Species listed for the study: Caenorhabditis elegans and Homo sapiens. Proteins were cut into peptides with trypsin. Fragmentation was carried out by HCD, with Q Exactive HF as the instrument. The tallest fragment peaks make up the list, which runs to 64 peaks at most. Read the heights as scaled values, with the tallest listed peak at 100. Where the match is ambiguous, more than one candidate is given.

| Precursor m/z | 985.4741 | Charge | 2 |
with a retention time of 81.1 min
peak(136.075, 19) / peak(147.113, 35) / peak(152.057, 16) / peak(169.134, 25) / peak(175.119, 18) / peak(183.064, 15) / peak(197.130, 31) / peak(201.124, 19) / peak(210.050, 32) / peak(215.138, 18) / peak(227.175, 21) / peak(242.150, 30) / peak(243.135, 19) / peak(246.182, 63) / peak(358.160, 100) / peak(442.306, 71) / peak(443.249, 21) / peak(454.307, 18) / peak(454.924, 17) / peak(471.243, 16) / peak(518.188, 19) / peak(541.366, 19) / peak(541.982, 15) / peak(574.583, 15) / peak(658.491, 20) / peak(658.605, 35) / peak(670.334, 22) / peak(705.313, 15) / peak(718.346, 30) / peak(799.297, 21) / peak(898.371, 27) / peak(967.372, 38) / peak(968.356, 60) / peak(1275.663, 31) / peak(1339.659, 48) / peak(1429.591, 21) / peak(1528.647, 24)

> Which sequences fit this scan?
1) LEDIC[+57.0215]PSTHNM[+15.9949]DVPVVK: 99%

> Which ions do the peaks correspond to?
147.113 is y1; 246.182 is y2; 442.306 is y4; 541.366 is y5; 1339.659 is y12; 670.334 is y12^2; 243.135 is b2; 358.160 is b3; 471.243 is b4; 1429.591 is b12; 1528.647 is b13; 1275.663 is y12-CH4SO; 215.138 is a2; 443.249 is a4; 169.134 is internal-VP-CO; 197.130 is internal-VP